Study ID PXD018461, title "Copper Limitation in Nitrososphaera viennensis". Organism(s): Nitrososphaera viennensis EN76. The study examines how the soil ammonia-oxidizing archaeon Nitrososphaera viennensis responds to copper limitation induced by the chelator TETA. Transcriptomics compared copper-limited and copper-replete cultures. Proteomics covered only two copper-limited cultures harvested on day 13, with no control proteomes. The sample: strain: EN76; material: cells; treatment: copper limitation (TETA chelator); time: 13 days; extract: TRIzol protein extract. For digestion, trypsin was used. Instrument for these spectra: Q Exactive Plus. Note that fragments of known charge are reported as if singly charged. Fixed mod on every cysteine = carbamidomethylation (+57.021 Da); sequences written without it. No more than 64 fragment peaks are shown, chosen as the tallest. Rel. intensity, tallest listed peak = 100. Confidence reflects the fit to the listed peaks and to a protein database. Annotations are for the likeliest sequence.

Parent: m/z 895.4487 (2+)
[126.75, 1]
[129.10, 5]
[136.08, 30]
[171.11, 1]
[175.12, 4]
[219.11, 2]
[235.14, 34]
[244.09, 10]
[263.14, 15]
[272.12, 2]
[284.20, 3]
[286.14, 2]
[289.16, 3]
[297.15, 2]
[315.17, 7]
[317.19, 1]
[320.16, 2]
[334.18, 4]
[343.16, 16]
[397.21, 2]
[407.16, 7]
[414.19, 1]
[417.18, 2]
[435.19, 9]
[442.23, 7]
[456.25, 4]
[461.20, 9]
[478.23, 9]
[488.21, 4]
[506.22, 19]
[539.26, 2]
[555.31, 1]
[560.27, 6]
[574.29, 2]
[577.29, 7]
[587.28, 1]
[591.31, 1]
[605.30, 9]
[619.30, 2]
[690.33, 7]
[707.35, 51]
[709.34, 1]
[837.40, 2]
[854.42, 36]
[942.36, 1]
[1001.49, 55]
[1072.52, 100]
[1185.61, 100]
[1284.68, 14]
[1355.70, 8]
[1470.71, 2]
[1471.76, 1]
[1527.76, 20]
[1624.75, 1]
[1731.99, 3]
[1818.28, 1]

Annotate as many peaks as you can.
175.12 -> y1+ | 539.26 -> y4+ | 707.35 -> y6+ | 854.42 -> y7+ | 1001.49 -> y8+ | 1072.52 -> y9+ | 1185.61 -> y10+ | 1284.68 -> y11+ | 1355.70 -> y12+ | 1527.76 -> y14+ | 263.14 -> b2+ | 320.16 -> b3+ | 435.19 -> b4+ | 506.22 -> b5+ | 605.30 -> b6+ | 690.33 -> y6-NH3+ | 417.18 -> b4-H2O+ | 488.21 -> b5-H2O+ | 587.28 -> b6-H2O+ | 235.14 -> a2+ | 478.23 -> a5+ | 171.11 -> internal AV | 219.11 -> internal AF | 244.09 -> internal GDA | 272.12 -> internal VGD | 284.20 -> internal AVI | 286.14 -> internal DAV | 343.16 -> internal VGDA | 136.08 -> immonium Y

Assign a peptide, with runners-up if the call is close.
  YVGDAVIAFFPASYNR | firm

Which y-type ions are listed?
y1, y4, y6, y7, y8, y9, y10, y11, y12 and y14.

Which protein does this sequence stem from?
Putative adenylate/guanylate cyclase (NVIE_000190, A0A060HKT8), residues 134 to 149.

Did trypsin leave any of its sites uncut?
No missed sites.

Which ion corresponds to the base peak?
At m/z 1185.61: y10+, corresponding to the last 10 residues (IAFFPASYNR), charge 1+.